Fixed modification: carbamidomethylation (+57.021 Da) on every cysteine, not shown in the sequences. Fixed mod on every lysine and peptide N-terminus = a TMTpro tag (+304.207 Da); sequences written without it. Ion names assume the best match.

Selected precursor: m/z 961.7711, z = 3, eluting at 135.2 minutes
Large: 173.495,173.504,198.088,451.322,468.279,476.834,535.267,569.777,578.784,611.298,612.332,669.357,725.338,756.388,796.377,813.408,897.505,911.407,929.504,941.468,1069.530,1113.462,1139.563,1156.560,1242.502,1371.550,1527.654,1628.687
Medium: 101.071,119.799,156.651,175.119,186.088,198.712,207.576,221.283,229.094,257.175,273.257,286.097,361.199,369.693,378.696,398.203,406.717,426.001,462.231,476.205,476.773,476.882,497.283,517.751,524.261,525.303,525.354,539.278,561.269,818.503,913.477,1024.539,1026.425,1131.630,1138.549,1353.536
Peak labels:
m/z 175.119: y1 +R
m/z 361.199: y2 +W
m/z 524.261: y3 +Y
m/z 611.298: y4 +S
m/z 725.338: y5 +N
m/z 796.377: y6 +A
m/z 911.407: y7 +D
m/z 1026.425: y8 +D
m/z 1113.462: y9 +S
m/z 1242.502: y10 +E
m/z 1371.550: y11 +E
m/z 1527.654: y13 +GV
m/z 1628.687: y14 +T
m/z 468.279: b1 +Y
m/z 525.303: b2 +G
m/z 612.332: b3 +S
m/z 669.357: b4 +G
m/z 756.388: b5 +S
m/z 813.408: b6 +G
m/z 941.468: b7 +Q
m/z 1069.530: b8 +Q
m/z 1156.560: b9 +S
m/z 1353.536: y11-H2O
m/z 1138.549: b9-H2O
m/z 913.477: a7
m/z 186.088: int. GQ
m/z 101.071: imm. Q
Sequence: YGSGSGQQSVTGVEESDDANSYWR
Assignment confidence: 0.99
Modifications: only the fixed ones
Molecular formula: C115[13C]7H180N32[15N]2O47
Matched intensity: 50%
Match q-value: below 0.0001
Protein: Stromal cell-derived factor 2-like protein 1 (Sdf2l1, Q9ESP1)
Position in protein: 60-83
Neutral mass: 2882.291 Da

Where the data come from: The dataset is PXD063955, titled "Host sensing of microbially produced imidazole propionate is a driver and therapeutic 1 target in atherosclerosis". organism=Mus musculus. Peptides were produced with trypsin as the protease. MS instrument: Orbitrap Fusion | fragmentation: HCD.